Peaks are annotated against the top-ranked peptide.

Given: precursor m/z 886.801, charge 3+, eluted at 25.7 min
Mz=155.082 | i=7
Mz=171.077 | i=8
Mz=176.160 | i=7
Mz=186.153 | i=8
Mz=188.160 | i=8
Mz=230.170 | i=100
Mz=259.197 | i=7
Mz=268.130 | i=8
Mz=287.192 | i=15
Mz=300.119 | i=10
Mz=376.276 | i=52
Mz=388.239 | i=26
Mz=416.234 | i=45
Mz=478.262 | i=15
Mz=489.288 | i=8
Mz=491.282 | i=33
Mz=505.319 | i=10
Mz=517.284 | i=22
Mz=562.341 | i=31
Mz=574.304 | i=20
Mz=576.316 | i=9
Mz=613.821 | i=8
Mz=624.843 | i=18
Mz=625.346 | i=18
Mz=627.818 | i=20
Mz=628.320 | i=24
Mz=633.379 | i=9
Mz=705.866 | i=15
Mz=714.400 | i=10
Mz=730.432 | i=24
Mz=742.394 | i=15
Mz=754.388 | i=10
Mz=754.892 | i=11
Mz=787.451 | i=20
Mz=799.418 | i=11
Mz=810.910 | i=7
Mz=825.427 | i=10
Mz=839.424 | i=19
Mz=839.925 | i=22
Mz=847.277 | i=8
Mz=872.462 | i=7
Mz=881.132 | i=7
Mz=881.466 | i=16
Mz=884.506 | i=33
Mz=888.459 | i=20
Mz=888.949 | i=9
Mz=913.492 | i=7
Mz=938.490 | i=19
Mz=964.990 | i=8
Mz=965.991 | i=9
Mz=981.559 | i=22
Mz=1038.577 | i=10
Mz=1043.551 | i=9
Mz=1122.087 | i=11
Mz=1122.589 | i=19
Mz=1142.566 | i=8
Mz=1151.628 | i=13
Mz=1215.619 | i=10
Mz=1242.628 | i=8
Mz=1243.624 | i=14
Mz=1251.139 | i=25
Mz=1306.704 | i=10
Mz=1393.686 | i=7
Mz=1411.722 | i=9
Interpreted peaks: 376.28 -> y1+ +K[TMT6plex]; 505.32 -> y2+ +E; 562.34 -> y3+ +G; 633.38 -> y4+ +A; 730.43 -> y5+ +P; 787.45 -> y6+ +G; 884.51 -> y7+ +P; 981.56 -> y8+ +P; 491.28 -> y8++; 1038.58 -> y9+ +G; 1151.63 -> y10+ +P[Oxidation]; 576.32 -> y10++; 624.84 -> y11++ +P; 1122.09 -> y22++; 287.19 -> b1+ +[TMT6plex]-G; 416.23 -> b2+ +E; 517.28 -> b3+ +T; 574.30 -> b4+ +G; 742.39 -> b6+ +PA; 799.42 -> b7+ +G; 478.26 -> b8++ +R; 627.82 -> b11++ +P[Oxidation]GE; 705.87 -> b13++ +VG; 754.39 -> b14++ +P; 810.91 -> b15++ +P[Oxidation]; 839.42 -> b16++ +G; 964.99 -> b19++ +PPG; 938.49 -> b8-NH3+; 1393.69 -> b13-NH3+; 259.20 -> a1+; 388.24 -> a2+; 489.29 -> a3+; 714.40 -> a6+; 881.13 -> prec-NH3+++; 155.08 -> internal-GP; 171.08 -> internal-P[Oxidation]G; 268.13 -> internal-GPP[Oxidation]; 300.12 -> internal-P[Oxidation]GE; 230.17 -> cleaved tag; 625.35 -> y11++ 13C; 628.32 -> b11++ 13C; 754.89 -> b14++ 13C; 839.93 -> b16++ 13C; 881.47 -> prec-NH3+++ 13C; 1122.59 -> y22++ 13C
Ranking:
1. [TMT6plex]-GETGPAGRP[Oxidation]GEVGPP[Oxidation]GPPGPAGEK[TMT6plex] (moderate)

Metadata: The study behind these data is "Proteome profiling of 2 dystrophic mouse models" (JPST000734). The sample was sourced from Mus musculus. Sample conditions: strain: C57BL/6 background; material: tibialis anterior muscle; health: mixed: healthy and Duchenne muscular dystrophy models; time: 16 weeks of age; multiplexed genotypes: wild type, mdx, mdx52 (3 mice each); fraction: IEF fraction 65. The digesting enzyme was trypsin. MS2 spectra: HCD, acquired on Q Exactive.